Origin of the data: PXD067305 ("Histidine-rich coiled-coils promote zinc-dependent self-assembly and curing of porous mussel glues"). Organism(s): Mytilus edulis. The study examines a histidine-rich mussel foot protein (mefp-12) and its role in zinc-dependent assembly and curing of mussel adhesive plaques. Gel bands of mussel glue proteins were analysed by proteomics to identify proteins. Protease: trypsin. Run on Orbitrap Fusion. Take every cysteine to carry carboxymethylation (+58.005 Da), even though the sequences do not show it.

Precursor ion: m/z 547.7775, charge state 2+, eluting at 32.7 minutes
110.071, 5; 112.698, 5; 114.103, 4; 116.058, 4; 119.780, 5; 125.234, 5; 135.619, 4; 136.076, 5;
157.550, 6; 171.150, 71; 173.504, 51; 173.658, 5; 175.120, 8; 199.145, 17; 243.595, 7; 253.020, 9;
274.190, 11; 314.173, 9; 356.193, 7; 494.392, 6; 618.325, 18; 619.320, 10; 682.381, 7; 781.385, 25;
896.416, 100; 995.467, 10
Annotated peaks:
y1 175.120
y2 274.190
y5 618.325
y6 781.385
y7 896.416
b2 199.145
b3 314.173
a2 171.150
immonium Y 136.076
Putative IDs:
- VVDYSQEVR: high
Molecular formula: C47H75N13O17
Matched intensity: 64%
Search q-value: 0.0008
Precursor neutral mass: 1093.540 Da
Order not fixed by the main ion series: S5-E7